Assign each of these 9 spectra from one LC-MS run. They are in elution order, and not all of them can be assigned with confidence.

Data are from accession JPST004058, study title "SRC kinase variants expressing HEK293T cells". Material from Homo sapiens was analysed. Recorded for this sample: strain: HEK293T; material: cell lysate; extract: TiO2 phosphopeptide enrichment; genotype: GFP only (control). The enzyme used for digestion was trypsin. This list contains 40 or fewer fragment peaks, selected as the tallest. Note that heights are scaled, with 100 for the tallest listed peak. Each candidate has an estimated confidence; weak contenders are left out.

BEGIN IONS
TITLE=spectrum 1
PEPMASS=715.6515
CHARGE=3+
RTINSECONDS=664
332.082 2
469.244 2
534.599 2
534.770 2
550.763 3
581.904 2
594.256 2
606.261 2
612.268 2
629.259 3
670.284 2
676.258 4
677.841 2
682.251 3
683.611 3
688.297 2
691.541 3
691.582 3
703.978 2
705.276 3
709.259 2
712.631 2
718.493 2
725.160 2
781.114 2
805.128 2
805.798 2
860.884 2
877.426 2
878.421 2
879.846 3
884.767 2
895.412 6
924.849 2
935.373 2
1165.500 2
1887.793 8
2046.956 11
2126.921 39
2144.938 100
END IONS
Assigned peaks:
469.244 b4
670.284 b13^2
705.276 b14-NH3^2
877.426 y8
895.412 y18-H3PO4^2
1887.793 y18
2144.938 precursor
Call: EKPNSGGTKS(+79.97)DSASDSQEIK (0.20); alternatively EKPNSGGTKSDS(+79.97)ASDSQEIK (0.15); alternatively EKPNS(+79.97)GGTKSDSASDSQEIK (0.15); alternatively EKPNSGGT(+79.97)KSDSASDSQEIK (0.05)

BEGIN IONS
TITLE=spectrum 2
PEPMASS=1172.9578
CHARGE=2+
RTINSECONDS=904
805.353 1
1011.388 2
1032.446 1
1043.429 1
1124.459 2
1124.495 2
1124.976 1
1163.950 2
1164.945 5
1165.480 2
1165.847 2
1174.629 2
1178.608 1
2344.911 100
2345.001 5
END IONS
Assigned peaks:
805.353 y7
1043.429 b10
1163.950 precursor-H2O^2
2344.911 precursor
Call: EREAANEAGDS(+79.97)SQDEAEDDVK (0.30); alternatively EREAANEAGDSS(+79.97)QDEAEDDVK (0.30)

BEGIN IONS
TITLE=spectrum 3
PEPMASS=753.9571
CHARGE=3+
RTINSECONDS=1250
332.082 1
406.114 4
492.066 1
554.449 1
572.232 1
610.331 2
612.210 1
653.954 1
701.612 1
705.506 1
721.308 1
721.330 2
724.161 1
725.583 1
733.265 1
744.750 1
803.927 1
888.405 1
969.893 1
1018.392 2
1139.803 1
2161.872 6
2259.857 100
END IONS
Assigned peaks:
406.114 b3
610.331 y6
721.308 precursor-H3PO4^3
733.265 b13-H2O^2
1018.392 y18^2
2259.857 precursor
Call: SHT(+79.97)PSFTSC(+57.02)SSSHS(+79.97)PPGPSR (0.10); alternatively SHT(+79.97)PSFTSC(+57.02)SSS(+79.97)HSPPGPSR (0.05); alternatively SHT(+79.97)PSFTSC(+57.02)SS(+79.97)SHSPPGPSR (0.05); alternatively SHT(+79.97)PSFTSC(+57.02)S(+79.97)SSHSPPGPSR (0.05)

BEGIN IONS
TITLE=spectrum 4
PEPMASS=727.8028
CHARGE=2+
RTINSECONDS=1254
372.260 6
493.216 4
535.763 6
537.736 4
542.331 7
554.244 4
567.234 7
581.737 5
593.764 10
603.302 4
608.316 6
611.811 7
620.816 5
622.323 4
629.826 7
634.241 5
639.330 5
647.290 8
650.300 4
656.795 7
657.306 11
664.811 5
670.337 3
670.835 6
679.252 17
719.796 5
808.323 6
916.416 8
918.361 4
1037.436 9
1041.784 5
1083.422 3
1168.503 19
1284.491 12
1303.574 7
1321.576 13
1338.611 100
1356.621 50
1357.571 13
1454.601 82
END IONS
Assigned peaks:
372.260 y3
493.216 y8-H3PO4^2
542.331 y5-H3PO4
593.764 y10-H3PO4^2
634.241 y10-NH3^2
650.300 y11-H3PO4^2
916.416 y7
1083.422 y8
1284.491 y10
1454.601 precursor
Call: GLNSS(+79.97)FETS(+79.97)PKK (0.75); alternatively GLNSS(+79.97)FET(+79.97)SPKK (0.10)
Protein: Serine/threonine-protein kinase VRK3 (VRK3, Q8IV63); Position in protein: 51-62; Taxon: Homo sapiens

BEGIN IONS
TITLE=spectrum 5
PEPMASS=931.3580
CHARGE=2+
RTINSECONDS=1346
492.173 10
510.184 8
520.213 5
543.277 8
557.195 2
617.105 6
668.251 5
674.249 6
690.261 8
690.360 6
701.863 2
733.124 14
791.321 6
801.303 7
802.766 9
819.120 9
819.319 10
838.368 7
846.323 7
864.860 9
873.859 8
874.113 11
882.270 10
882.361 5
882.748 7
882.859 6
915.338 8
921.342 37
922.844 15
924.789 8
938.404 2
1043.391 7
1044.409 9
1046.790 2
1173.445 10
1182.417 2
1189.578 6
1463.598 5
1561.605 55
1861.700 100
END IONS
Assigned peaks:
510.184 b5-NH3
668.251 y11^2
690.261 b6
791.321 a7
801.303 b7-H2O
819.319 b7
882.361 precursor-H3PO4^2
882.859 precursor-H3PO4^2 M+1
922.844 precursor-NH3^2
1043.391 y9
1463.598 y13-H3PO4
1561.605 y13
1861.700 precursor
Call: GNEPEYEGDDT(+79.97)EGELK (0.90)
Monoisotopic mass: 1860.6939 Da; Share of listed intensity explained: 52%; Protein: Mitogen-activated protein kinase kinase kinase 4 (MAP3K4, Q9Y6R4); Position in protein: 437-452; Taxon: Homo sapiens; Order taken from the database: G1-E3, P4-E5, G8-K16

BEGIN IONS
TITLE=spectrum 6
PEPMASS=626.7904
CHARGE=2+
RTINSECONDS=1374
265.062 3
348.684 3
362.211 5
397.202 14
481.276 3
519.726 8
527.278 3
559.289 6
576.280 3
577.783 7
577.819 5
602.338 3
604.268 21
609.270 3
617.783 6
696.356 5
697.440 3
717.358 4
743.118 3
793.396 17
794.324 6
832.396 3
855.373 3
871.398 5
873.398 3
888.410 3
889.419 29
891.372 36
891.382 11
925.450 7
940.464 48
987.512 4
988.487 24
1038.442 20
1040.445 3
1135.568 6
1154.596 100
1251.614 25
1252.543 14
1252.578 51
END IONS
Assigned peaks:
362.211 b3
397.202 y8-H3PO4^2
519.726 y9^2
527.278 y10-H3PO4^2
559.289 y6-H3PO4
617.783 precursor-H2O^2
793.396 y8-H3PO4
794.324 y7
891.372 y8
940.464 y9-H3PO4
1038.442 y9
1252.578 precursor
Call: TIFPHT(+79.97)AGSNK (0.60); alternatively TIFPHTAGS(+79.97)NK (0.35)
Protein: BAR/IMD domain-containing adapter protein 2-like 1 (BAIAP2L1, Q9UHR4); Position in protein: 346-356; Taxon: Homo sapiens

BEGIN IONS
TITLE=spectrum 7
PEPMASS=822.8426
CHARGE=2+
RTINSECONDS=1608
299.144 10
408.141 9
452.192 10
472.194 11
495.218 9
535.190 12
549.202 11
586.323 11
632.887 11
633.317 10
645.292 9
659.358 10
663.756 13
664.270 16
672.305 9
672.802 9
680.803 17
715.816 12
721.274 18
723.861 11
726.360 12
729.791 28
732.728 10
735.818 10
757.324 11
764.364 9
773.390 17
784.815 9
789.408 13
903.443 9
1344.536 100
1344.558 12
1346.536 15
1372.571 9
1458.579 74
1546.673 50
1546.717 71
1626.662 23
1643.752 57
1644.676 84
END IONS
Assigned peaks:
495.218 b5-NH3
659.358 y6-H3PO4
663.756 y11-H2O^2
680.803 y12-H3PO4^2
721.274 y12-NH3^2
729.791 y12^2
757.324 y6
1344.536 y11
1458.579 y12
1644.676 precursor
Call: SVNPNDTC(+57.02)LAS(+79.97)C(+57.02)VK (0.60)

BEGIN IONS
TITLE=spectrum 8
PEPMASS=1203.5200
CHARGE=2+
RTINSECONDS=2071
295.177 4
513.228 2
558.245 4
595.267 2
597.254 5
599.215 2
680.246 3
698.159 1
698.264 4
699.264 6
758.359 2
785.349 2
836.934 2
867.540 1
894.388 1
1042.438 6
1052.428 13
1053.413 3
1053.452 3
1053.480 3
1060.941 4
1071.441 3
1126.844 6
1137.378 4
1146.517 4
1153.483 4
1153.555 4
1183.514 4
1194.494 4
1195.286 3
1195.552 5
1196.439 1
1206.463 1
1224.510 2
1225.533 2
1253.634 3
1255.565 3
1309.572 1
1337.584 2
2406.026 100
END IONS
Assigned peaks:
680.246 b7-H2O
698.264 b7
1052.428 y10
1153.483 y11
1194.494 precursor-H2O^2
1224.510 y12
1337.584 y13
2406.026 precursor
Call: SASSYSDIEEIATPDSSAPSS(+79.97)PK (0.35); alternatively SASSYSDIEEIATPDSSAPS(+79.97)SPK (0.10); alternatively SASSYSDIEEIATPDSS(+79.97)APSSPK (0.05)

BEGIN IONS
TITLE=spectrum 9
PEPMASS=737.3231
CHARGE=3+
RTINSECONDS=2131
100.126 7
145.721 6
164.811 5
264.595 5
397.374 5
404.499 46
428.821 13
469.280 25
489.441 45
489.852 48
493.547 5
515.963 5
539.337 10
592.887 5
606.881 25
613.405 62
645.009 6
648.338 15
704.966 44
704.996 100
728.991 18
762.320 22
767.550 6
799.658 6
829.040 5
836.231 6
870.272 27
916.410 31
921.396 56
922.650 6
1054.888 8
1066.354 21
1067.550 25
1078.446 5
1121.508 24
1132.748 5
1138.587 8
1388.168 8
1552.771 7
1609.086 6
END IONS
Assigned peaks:
469.280 b5
762.320 y6
Call: KGSPVSEIGWET(+79.97)PPPES(+79.97)PR (0.20); alternatively KGSPVS(+79.97)EIGWETPPPES(+79.97)PR (0.15); alternatively FYFPRWYC(+57.02)S(+79.97)GSNRAYR (0.10); alternatively KGSPVS(+79.97)EIGWET(+79.97)PPPESPR (0.10)